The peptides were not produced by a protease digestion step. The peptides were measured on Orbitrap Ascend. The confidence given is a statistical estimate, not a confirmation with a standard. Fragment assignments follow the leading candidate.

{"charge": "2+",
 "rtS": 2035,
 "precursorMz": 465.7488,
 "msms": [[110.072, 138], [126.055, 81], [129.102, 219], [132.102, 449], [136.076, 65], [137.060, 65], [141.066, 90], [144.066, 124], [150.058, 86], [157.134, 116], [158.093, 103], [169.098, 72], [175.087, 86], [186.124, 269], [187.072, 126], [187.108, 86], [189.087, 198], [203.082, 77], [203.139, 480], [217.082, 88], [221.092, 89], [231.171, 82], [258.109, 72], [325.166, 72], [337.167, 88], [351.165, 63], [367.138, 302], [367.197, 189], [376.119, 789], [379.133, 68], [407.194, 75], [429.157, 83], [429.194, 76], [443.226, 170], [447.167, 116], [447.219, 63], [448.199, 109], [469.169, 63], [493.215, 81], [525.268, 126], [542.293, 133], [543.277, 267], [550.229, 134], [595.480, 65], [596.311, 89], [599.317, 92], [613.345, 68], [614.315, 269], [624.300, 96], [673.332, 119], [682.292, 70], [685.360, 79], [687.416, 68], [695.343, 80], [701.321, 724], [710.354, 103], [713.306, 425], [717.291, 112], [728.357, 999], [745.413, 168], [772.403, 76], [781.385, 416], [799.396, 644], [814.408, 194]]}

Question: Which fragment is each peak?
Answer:
y1 +I	132.102
y2 +A	203.139
y7	745.413
b4	443.226
b5 +V	542.293
b6 +G	599.317
b7 +E	728.357
b8 +A	799.396
b5-NH3	525.268
b7-H2O	710.354
b8-H2O	781.385
a2	158.093
int GEA	258.109

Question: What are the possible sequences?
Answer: NAKEVGEAI
How sure: 0.99
Other possibilities: none found

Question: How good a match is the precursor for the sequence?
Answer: That is an error of +1.3 ppm, since the calculated m/z is 465.7482.